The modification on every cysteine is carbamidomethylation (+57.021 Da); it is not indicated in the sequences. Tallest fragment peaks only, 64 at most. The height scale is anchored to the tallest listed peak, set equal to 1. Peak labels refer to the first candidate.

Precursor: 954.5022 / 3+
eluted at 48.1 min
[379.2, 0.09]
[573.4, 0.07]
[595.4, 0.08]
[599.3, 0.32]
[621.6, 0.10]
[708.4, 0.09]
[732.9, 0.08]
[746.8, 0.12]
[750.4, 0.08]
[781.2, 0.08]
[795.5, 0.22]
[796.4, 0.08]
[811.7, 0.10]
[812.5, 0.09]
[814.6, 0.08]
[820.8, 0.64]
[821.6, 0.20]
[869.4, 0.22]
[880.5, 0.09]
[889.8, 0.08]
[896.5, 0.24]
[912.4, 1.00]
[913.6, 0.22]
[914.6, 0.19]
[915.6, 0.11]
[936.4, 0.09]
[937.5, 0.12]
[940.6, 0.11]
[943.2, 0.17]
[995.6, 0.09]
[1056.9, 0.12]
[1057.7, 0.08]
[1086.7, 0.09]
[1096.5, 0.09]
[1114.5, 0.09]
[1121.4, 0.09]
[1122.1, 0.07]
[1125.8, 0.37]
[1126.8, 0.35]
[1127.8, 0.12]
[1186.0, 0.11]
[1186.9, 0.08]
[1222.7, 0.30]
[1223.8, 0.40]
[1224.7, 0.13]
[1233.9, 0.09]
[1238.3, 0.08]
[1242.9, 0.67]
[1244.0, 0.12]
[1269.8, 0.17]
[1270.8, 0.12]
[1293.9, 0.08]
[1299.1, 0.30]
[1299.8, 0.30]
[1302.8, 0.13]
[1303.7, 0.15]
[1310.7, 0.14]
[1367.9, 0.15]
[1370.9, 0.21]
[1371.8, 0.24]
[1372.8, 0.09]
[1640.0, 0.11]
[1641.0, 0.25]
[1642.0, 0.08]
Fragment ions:
mz,ion
573.4,y5
814.6,y7 +QI
1125.8,y10 +PDV
1269.8,y12 +GS
1370.9,y13 +T
1640.0,y16 +PGD
820.8,y16^2
1056.9,y20^2
1121.4,y21^2 +E
1186.0,y22^2 +E
1299.1,y24^2 +II
379.2,b3 +KHI
621.6,b5 +IE
750.4,b6 +E
1222.7,b10
746.8,b13^2 +PGD
1293.9,b24^2
811.7,y16-H2O^2
1302.8,b11-NH3
1057.7,a9
1270.8,y12 iso1
Call: KHIIEEYATHPGDTGSPDVQIALLTR - 99%
Mods: none; Theoretical neutral mass: 2860.4719 Da; Precursor error: +4.5 ppm; Backbone bonds with an ion: 12 of 25; Taxon: Cutibacterium granulosum; Observed mass: 2860.485 Da

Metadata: Organism of origin: Cutibacterium granulosum DSM 20700. Enzymatic digestion was performed using trypsin. MS/MS on Orbitrap Fusion Lumos, fragmentation by CID. Expect fragment mass errors of up to 0.5 m/z.